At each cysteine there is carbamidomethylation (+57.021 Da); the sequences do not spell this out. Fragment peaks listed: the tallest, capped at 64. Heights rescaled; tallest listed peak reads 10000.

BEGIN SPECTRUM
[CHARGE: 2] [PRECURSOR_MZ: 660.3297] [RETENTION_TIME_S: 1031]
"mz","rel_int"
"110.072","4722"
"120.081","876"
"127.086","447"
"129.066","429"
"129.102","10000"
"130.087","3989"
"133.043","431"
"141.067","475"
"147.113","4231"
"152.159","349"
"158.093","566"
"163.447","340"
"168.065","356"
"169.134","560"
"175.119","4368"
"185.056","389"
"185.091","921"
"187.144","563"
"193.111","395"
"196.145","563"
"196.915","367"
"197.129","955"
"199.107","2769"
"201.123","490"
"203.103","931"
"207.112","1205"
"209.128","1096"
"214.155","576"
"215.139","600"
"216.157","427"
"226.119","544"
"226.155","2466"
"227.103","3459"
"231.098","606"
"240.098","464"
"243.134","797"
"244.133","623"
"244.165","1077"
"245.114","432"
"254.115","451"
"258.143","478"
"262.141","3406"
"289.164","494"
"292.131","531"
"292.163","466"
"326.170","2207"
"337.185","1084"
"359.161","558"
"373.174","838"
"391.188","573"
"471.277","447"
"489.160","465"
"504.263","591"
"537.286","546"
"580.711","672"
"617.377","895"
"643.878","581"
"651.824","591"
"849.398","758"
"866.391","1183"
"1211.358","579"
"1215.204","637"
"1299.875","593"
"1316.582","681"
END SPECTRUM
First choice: KPEVTCTLEDK
ID confidence: confident
PTMs: only the fixed ones
Calculated monoisotopic mass: 1318.6439 Da
Share of listed intensity explained: 45%
Bond coverage: 6 of 10
Taxon: Homo sapiens
Precursor neutral mass: 1318.645 Da
What each peak is:
y1-H2O	129.102
y1-NH3	130.087
immonium C(cam)	133.043
y1	147.113
b2-NH3	209.128
b2	226.155
y2-H2O	244.133
y2-NH3	245.114
y2	262.141
PEV internal	326.170
b3-H2O	337.185
y3-H2O	373.174
y3	391.188
y4	504.263
p-NH3(2+)	651.824
y7	866.391

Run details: The sample comes from Homo sapiens. The sample: strain: HEK293T; material: cells; genotype: control shRNA; extract: anti-FLAG immunoprecipitation. Enzymatic digestion was performed using trypsin. Fragment spectra were generated by HCD and measured on Q Exactive.